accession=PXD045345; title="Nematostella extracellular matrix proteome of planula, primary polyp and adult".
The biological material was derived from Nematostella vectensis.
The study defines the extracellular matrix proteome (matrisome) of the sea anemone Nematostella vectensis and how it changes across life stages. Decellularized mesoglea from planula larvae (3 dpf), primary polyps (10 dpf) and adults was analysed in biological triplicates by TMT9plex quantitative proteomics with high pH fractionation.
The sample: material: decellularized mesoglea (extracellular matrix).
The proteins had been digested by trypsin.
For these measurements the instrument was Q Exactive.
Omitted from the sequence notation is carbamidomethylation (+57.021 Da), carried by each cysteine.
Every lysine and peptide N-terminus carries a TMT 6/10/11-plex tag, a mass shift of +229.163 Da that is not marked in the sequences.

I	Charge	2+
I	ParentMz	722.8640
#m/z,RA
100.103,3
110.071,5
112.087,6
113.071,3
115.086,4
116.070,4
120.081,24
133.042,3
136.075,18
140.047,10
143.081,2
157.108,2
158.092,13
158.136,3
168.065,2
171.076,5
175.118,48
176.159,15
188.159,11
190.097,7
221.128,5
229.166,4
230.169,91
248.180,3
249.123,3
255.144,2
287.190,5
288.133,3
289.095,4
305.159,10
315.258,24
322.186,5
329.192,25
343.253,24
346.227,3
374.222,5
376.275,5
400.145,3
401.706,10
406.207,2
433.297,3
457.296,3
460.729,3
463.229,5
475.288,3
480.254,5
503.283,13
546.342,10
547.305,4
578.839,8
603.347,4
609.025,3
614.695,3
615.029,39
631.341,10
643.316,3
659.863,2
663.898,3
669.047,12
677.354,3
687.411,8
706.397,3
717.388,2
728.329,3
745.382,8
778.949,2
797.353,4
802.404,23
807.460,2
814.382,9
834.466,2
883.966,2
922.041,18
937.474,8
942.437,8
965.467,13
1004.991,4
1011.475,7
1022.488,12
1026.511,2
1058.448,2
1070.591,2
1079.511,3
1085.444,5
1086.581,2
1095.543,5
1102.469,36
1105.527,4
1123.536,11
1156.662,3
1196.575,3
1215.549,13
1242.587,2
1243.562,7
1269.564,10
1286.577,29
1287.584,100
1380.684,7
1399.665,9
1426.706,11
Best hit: ICQNGYGTFR
Assignment confidence: confident, 99%
PTMs: only the fixed ones; Formula: C60[13C]4H98N17[15N]O18S; Calculated mass: 1443.7132 Da; Intensity explained: 48%; Bond coverage: 9 of 9; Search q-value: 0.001; Source protein: EGF-like domain-containing protein (NEMVEDRAFT_v1g216821, A7SSL3); Observed mass: 1443.713 Da; Specificity: one end was not made by the enzyme
Labelled peaks: Imm-R-NH3 (112.087); Imm-F (120.081); Imm-C(cam) (133.042); Imm-Y (136.075); y1-H2O (157.108); y1-NH3 (158.092); y1 (175.118); cleaved tag (230.169); y2-NH3 (305.159); a1 (315.258); y2 (322.186); b1 (343.253); y3-NH3 (406.207); y4-NH3 (463.229); a2 (475.288); y4 (480.254); b2 (503.283); a3 (603.347); b3 (631.341); y5 (643.316); a4 (717.388); b4 (745.382); y7-NH3 (797.353); b5 (802.404); y7 (814.382); a6 (937.474); y8 (942.437); b6 (965.467); b7 (1022.488); y9-NH3 (1085.444); a8 (1095.543); y9 (1102.469); b8-H2O (1105.527); b8 (1123.536)